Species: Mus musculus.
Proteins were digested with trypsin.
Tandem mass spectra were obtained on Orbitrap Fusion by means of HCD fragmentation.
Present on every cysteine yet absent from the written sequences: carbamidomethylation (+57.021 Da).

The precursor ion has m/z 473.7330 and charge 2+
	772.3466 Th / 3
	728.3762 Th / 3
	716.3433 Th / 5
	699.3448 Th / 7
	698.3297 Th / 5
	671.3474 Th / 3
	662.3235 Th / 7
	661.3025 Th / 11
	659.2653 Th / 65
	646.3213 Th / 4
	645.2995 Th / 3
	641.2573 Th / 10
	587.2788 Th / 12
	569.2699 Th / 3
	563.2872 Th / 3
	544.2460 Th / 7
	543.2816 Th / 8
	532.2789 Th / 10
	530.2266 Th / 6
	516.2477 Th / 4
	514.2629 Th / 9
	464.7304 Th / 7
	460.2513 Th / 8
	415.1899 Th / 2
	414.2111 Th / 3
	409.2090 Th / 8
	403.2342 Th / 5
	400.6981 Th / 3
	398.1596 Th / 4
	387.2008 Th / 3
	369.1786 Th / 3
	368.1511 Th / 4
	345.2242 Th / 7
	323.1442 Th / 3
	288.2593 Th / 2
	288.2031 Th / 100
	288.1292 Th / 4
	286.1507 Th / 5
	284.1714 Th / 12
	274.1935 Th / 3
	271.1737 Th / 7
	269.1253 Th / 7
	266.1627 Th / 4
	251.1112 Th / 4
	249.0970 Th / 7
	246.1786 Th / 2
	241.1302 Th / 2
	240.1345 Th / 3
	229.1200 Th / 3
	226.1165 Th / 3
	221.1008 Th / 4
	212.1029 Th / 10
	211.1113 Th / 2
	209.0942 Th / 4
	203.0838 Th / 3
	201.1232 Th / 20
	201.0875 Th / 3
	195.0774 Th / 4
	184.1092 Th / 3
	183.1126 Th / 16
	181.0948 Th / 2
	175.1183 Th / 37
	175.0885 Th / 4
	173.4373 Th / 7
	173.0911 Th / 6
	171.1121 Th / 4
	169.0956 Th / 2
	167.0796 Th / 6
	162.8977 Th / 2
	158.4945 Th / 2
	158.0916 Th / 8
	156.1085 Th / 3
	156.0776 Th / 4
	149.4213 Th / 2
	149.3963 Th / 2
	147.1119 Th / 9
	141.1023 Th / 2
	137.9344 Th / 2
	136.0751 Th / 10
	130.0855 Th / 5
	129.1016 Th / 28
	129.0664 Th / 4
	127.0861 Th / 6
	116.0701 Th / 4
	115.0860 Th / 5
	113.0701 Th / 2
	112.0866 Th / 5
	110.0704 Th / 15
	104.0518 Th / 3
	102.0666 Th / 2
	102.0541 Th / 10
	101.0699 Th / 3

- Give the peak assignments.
  175.1183 = y1 +R | 288.2031 = y2 +L | 403.2342 = y3 +D | 532.2789 = y4 +E | 661.3025 = y5 +E | 409.2090 = y6++ +R | 286.1507 = b2 +ER | 415.1899 = b3 +E | 544.2460 = b4 +E | 659.2653 = b5 +D | 772.3466 = b6 +L | 158.0916 = y1-NH3 | 271.1737 = y2-NH3 | 514.2629 = y4-H2O | 400.6981 = y6-NH3++ | 269.1253 = b2-NH3 | 398.1596 = b3-NH3 | 641.2573 = b5-H2O | 102.0541 = a1 | 387.2008 = a3 | 464.7304 = prec-H2O++ | 201.1232 = int. DL-CO | 229.1200 = int. DL | 112.0866 = Imm-R-NH3

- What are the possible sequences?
  * EREEDLR (confident)

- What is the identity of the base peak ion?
  m/z 288.2031 is y2: the last 2 residues (LR), charge 1+.

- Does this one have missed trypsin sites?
  The number of missed sites is 1: after R2.

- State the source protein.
  Ras-related GTP-binding protein A (Rraga, Q80X95), residues 143 to 149 (not unique: other genes encoding it, 1).

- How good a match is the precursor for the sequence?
  The theoretical value, m/z 473.7331, yields a relative error of -0.1 ppm.